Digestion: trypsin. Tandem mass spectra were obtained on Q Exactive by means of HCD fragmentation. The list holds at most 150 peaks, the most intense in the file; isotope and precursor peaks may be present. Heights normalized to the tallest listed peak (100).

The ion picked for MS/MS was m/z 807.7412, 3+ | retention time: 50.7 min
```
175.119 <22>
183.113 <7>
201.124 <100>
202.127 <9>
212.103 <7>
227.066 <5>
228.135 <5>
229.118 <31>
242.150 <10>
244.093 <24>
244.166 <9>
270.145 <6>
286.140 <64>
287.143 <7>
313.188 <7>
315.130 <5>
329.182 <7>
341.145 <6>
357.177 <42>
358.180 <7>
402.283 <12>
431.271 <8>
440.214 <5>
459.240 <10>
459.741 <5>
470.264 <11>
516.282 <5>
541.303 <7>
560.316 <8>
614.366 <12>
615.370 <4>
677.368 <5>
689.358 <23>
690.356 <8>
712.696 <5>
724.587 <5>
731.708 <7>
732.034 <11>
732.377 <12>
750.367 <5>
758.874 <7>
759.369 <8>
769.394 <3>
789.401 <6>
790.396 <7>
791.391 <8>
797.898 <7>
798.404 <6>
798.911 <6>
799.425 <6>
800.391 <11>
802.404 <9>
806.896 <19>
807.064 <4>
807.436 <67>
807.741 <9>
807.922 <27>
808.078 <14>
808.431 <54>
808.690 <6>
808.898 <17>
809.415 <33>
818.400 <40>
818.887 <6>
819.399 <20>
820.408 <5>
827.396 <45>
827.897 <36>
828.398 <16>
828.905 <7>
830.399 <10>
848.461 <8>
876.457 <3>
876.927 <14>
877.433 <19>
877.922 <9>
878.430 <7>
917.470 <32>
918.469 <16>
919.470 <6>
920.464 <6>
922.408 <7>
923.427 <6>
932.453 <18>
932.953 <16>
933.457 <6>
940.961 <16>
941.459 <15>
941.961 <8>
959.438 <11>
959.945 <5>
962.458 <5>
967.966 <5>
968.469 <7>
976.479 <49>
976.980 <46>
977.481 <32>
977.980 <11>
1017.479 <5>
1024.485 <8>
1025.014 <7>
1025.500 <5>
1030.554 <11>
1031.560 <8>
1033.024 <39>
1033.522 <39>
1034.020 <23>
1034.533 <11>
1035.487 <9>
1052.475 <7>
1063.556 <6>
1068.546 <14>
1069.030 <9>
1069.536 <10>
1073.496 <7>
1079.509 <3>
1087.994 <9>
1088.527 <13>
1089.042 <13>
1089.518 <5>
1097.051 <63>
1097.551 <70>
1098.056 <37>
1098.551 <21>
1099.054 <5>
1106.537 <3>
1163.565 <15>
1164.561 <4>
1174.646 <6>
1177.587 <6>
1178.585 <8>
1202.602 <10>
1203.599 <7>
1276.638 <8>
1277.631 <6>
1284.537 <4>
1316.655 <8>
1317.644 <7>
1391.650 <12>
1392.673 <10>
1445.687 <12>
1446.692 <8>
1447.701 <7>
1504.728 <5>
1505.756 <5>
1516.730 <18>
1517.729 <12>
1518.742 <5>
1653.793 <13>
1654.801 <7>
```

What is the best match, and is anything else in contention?
* DLGALAQVHAENGDIVEEEQKR (near certain, 99%)

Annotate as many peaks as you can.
[(175.119, "y1 +R"), (431.271, "y3 +QK"), (560.316, "y4 +E"), (689.358, "y5 +E"), (818.400, "y6 +E"), (917.470, "y7 +V"), (459.240, "y7^2"), (1030.554, "y8 +I"), (1202.602, "y10 +GD"), (1316.655, "y11 +N"), (1445.687, "y12 +E"), (1516.730, "y13 +A"), (758.874, "y13^2"), (1653.793, "y14 +H"), (827.396, "y14^2"), (876.927, "y15^2 +V"), (940.961, "y16^2 +Q"), (976.479, "y17^2 +A"), (1033.024, "y18^2 +L"), (1068.546, "y19^2 +A"), (712.696, "y19^3"), (1097.051, "y20^2 +G"), (731.708, "y20^3"), (769.394, "y21^3 +L"), (229.118, "b2 +DL"), (286.140, "b3 +G"), (357.177, "b4 +A"), (470.264, "b5 +L"), (541.303, "b6 +A"), (1276.638, "b13"), (1391.650, "b14 +D"), (1504.728, "b15 +I"), (802.404, "b16^2 +V"), (800.391, "y6-H2O"), (818.887, "y14-NH3^2"), (932.453, "y16-NH3^2"), (967.966, "y17-NH3^2"), (1088.527, "b11-NH3"), (201.124, "a2"), (329.182, "a4"), (807.741, "parent^3"), (228.135, "internal QV"), (242.150, "internal LGA"), (244.093, "internal EN"), (313.188, "internal LAQ"), (315.130, "internal AEN"), (202.127, "a2 M+1"), (287.143, "b3 M+1"), (358.180, "b4 M+1"), (459.741, "y7^2 M+1"), (690.356, "y5 M+1"), (808.078, "parent^3 M+1"), (819.399, "y6 M+1"), (820.408, "y6 M+2"), (827.897, "y14^2 M+1"), (828.398, "y14^2 M+2"), (828.905, "y14^2 M+3"), (877.433, "y15^2 M+1"), (918.469, "y7 M+1"), (919.470, "y7 M+2"), (932.953, "y16-NH3^2 M+1"), (933.457, "y16-NH3^2 M+2"), (941.459, "y16^2 M+1"), (941.961, "y16^2 M+2"), (968.469, "y17-NH3^2 M+1"), (976.980, "y17^2 M+1"), (977.481, "y17^2 M+2"), (977.980, "y17^2 M+3"), (1031.560, "y8 M+1"), (1033.522, "y18^2 M+1"), (1034.020, "y18^2 M+2"), (1097.551, "y20^2 M+1"), (1098.056, "y20^2 M+2"), (1098.551, "y20^2 M+3"), (1203.599, "y10 M+1"), (1277.631, "b13 M+1"), (1446.692, "y12 M+1"), (1447.701, "y12 M+2"), (1517.729, "y13 M+1"), (1518.742, "y13 M+2"), (1654.801, "y14 M+1")]